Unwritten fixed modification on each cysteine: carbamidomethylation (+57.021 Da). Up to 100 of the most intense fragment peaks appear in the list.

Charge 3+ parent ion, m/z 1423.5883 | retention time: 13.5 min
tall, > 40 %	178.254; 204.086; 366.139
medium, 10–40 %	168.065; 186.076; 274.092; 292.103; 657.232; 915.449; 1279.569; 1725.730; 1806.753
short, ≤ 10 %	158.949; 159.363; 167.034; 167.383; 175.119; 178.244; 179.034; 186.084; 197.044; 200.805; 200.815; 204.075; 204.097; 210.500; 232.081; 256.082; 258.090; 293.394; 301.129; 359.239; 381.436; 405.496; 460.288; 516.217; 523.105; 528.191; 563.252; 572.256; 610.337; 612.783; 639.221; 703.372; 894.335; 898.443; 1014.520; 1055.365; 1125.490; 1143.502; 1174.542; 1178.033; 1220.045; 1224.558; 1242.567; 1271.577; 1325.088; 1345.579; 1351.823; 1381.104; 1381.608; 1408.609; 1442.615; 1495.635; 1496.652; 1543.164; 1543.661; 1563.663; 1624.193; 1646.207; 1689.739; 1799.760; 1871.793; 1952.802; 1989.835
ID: GLTFQQN(HexNAc4Hex5NeuAc1)ASSM(ox)CVPDQDTAIR (prob. 90%)
Mods: an N-glycan of composition HexNAc4Hex5NeuAc1 on N7 and oxidation on M11; Elemental formula: C169H274N34O89S2; Calculated mass: 4267.7401 Da; Mass error: +0.7 ppm; Backbone bonds with an ion: 9 of 20; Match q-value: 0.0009; Measured neutral mass: 4267.743 Da; Stretches of unproven order: G1-A8, S10-M11, P14-D15, Q16-D17, A19-I20
Fragment assignments: y1 at 175.119; y3 at 359.239; y4 at 460.288; y6 at 703.372; y8 at 915.449; y9 at 1014.520; y10 at 1174.542; y12 at 1408.609; y13 at 1495.635; HexNAc-2H2O at 168.065; HexNAc-H2O at 186.076; HexNAc at 204.086; NeuAc-H2O at 274.092; NeuAc at 292.103; HexHexNAc at 366.139; Hex2HexNAc at 528.191; HexHexNAcNeuAc at 657.232; Y0++ at 1178.033; Y1++ at 1279.569; Y2++ at 1381.104; Y4++ at 1543.164; Y5++ at 1624.193; Y2++ iso1 at 1381.608; Y4++ iso1 at 1543.661

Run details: Sample origin: Homo sapiens. Experimental condition: run type: pooled QC. Enzyme used for proteolysis: trypsin. Instrument used: Orbitrap Fusion Lumos. Fragmentation used: HCD.